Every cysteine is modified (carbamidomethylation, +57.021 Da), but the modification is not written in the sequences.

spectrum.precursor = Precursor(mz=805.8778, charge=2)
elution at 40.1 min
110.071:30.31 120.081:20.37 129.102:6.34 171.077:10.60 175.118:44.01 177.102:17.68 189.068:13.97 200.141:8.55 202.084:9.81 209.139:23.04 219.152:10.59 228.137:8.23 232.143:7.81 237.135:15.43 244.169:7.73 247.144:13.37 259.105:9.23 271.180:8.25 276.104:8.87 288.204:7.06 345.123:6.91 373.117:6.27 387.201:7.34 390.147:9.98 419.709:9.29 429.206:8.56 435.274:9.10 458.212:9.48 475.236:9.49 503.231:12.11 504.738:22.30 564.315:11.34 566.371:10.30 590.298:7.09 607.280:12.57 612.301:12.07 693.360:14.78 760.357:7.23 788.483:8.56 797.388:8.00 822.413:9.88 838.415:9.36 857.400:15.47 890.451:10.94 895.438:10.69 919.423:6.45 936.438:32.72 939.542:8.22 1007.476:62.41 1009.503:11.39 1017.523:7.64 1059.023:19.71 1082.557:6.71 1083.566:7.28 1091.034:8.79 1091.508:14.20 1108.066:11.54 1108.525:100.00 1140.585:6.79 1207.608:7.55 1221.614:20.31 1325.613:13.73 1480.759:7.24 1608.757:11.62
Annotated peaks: 1108.525 [y9] | 1007.476 [y8] | 175.118 [y1] | 936.438 [y7] | 120.081 [imm F] | 1221.614 [y10] | 693.360 [y5] | 1091.508 [y9-NH3] | 189.068 [b2] | 503.231 [b5] | 564.315 [y4] | 390.147 [b4] | 822.413 [y6] | 202.084 [int SN] | 475.236 [a5] | 259.105 [int GSN] | 435.274 [y3] | 276.104 [b3] | 200.141 [int NL-CO] | 271.180 [y2-NH3] | 228.137 [int NL] | 288.204 [y2] | 919.423 [y7-NH3] | 373.117 [b4-NH3]
Leading candidate: MGSNLTANEEEFLR (prob. 0.99)
Error: +0.3 ppm
Bonds covered: 12 of 13
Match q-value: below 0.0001
Residues whose order the peaks leave open: M1-G2

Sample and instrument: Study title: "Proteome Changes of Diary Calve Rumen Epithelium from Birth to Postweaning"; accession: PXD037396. Material from Bos taurus was analysed. Recorded for this sample: strain: Holstein; material: rumen epithelium. Digested with trypsin. Instrument: Q Exactive HF (fragmentation by HCD).